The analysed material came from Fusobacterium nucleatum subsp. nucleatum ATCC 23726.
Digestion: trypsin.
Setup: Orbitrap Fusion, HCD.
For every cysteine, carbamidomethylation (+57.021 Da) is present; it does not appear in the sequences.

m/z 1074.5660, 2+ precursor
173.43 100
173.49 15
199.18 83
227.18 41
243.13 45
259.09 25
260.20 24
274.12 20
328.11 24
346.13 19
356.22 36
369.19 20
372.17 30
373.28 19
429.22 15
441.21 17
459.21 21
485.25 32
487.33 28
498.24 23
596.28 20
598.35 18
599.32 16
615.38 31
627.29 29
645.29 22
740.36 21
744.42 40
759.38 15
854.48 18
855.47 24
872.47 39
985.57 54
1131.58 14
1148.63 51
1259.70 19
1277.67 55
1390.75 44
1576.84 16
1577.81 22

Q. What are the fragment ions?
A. 199.18 = a(2) | 1277.67 = y(10) | 985.57 = y(8) | 1148.63 = y(9) | 243.13 = internal LE | 1390.75 = y(11) | 227.18 = b(2) | 744.42 = y(6) | 872.47 = y(7) | 356.22 = b(3) | 485.25 = b(4) | 615.38 = y(5) | 487.33 = y(4) | 259.09 = internal EE | 855.47 = y(7)-NH3 | 260.20 = y(2) | 740.36 = b(6)-H2O | 274.12 = internal SW | 373.28 = y(3) | 598.35 = y(5)-NH3 | 854.48 = y(7)-H2O | 1576.84 = y(12) | 429.22 = internal WLE

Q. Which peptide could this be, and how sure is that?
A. ILEESWLEYLQEQNILK - 99%

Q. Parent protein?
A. Ser/Thr phosphatase family protein (sbcD, D5RFU6), residues 95 to 111.